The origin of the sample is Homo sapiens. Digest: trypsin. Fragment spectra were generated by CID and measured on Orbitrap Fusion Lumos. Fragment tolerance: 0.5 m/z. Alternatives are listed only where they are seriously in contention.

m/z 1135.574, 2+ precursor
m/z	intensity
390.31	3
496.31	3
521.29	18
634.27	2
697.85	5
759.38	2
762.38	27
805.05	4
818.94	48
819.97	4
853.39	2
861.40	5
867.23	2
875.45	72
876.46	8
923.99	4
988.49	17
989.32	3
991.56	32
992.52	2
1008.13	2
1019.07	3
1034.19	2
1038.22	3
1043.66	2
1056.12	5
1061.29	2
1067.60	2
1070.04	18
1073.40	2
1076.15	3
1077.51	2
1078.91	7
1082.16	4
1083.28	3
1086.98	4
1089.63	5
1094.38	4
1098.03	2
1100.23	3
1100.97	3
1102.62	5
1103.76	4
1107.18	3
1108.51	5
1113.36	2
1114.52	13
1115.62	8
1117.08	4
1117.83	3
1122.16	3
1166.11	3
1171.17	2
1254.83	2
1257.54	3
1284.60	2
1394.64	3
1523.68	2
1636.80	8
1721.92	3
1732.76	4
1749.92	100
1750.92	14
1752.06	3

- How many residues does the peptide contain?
  16 residues in total.

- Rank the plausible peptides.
  (+229.16)-RVFIMDNC(+57.02)EELIPEYL - 99%

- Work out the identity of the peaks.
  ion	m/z
b12	1749.92
b12^2+	875.45
b11^2+	818.94
b6	991.56
b10^2+	762.38
y4	521.29
b15^2+	1070.04
b14^2+	988.49
b12 iso1	1750.92
b11	1636.80
b12-NH3	1732.76
a12	1721.92
b10	1523.68
y5	634.27
b6 iso1	992.52
a7	1077.51

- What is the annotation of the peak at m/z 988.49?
  Assignment for m/z 988.49: b14^2+, i.e. the first 14 residues (RVFIMDNCEELIPE), charge 2+.

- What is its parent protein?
  Heat shock protein HSP 90-alpha (HSP90AA1, P07900), residues 367 to 382.

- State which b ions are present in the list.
  b6, b10, b11, b12, b14 and b15.

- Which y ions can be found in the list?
  y4 and y5.